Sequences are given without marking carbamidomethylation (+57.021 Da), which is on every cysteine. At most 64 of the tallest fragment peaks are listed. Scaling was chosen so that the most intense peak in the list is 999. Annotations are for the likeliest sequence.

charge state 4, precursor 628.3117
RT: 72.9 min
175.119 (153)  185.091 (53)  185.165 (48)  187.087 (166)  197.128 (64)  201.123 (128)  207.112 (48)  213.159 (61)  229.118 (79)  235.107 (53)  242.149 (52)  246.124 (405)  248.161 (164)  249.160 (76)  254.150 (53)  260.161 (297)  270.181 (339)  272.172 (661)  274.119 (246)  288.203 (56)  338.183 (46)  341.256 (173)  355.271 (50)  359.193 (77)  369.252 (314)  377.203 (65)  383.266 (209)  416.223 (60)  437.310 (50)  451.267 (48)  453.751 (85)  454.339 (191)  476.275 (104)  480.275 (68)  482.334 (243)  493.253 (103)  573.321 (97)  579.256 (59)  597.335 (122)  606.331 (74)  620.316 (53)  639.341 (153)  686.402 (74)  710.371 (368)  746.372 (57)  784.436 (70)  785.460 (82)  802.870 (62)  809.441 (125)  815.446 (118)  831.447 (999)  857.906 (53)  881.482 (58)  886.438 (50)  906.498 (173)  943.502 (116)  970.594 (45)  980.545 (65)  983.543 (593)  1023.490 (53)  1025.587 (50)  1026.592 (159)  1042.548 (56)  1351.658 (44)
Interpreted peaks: 248.161 -> y2 +TK; 377.203 -> y3 +E; 476.275 -> y4 +V; 639.341 -> y5 +Y; 710.371 -> y6 +A; 809.441 -> y7 +V; 906.498 -> y8 +P; 453.751 -> y8^2; 746.372 -> y21^3; 274.119 -> b2 +SW; 802.870 -> b15^2; 359.193 -> y3-H2O; 246.124 -> a2
Likeliest peptide: SWASLFHDSKPSSSSPVAYVETK
Est. probability: 0.90
Mods: none; Theoretical neutral mass: 2509.2125 Da; Mass error: +2.1 ppm; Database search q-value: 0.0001; Organism: Homo sapiens; Measured neutral mass: 2509.218 Da; Order not fixed by the main ion series: S1-W2, A3-S15, T22-K23

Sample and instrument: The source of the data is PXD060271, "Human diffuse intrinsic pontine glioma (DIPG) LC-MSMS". The sample was obtained from Homo sapiens. Sample details: material: cells; extract: anti-Flag immunoprecipitation. Digestion protease: trypsin. Instrument used: Q Exactive HF. Fragmentation used: HCD.